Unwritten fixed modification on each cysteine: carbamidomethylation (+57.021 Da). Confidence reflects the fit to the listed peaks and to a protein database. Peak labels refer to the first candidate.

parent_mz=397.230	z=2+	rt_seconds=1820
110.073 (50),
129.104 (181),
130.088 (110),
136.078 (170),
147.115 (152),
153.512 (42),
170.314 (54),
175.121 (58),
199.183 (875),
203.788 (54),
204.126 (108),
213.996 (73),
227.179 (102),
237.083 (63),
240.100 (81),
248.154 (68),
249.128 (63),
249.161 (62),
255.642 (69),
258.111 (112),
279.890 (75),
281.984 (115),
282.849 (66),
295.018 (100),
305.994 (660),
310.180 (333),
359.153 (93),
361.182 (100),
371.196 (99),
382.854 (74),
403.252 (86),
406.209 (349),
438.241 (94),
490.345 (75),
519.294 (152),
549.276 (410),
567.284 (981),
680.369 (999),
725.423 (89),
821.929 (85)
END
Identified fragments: 680.37: y5 | 567.28: y4 | 199.18: a2 | 549.28: y4-H2O | 310.18: y2 | 129.10: y1-H2O | 136.08: Imm-Y | 147.12: y1 | 258.11: internal-EQ | 130.09: y1-NH3 | 227.18: b2 | 371.20: internal-LEQ | 438.24: y3 | 240.10: internal-EQ-H2O
Top hit: LLEQYK (almost certain, 99%)
PTMs: none
Chemical formula: C37H60N8O11
Calculated mass: 792.4382 Da
Cleavages seen: 5 of 5
Organism: Homo sapiens

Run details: The sample was prepared from Homo sapiens. The proteins were cleaved with trypsin. Fragmentation was done with HCD.